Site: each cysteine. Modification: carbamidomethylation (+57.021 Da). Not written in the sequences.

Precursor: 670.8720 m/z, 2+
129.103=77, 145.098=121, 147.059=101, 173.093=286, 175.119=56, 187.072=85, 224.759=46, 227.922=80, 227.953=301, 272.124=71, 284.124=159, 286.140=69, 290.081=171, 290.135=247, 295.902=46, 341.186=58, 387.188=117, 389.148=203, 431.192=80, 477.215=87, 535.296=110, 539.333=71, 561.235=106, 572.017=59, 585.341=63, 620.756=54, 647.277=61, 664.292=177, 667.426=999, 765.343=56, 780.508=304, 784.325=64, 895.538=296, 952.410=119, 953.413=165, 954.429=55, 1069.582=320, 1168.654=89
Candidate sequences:
#1 TAICDIPPRGLK [high]
PTMs: only the fixed ones
Precursor mass error: +0.9 ppm
Intensity explained: 44%
Cleavages seen: 4 of 11
Observed mass: 1339.729 Da
Matched peaks: 129.10 [y1-H2O] | 145.10 [a2] | 173.09 [b2] | 389.15 [internal ICD] | 561.24 [b5] | 667.43 [y6] | 780.51 [y7] | 895.54 [y8] | 1168.65 [y10]

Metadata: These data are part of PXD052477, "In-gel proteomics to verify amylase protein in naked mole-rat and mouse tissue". Species listed for the study: Mus musculus and Heterocephalus glaber. The sample: extract: in-gel tryptic digest. Digest: trypsin. Fragmentation: HCD; instrument: Orbitrap Exploris 480.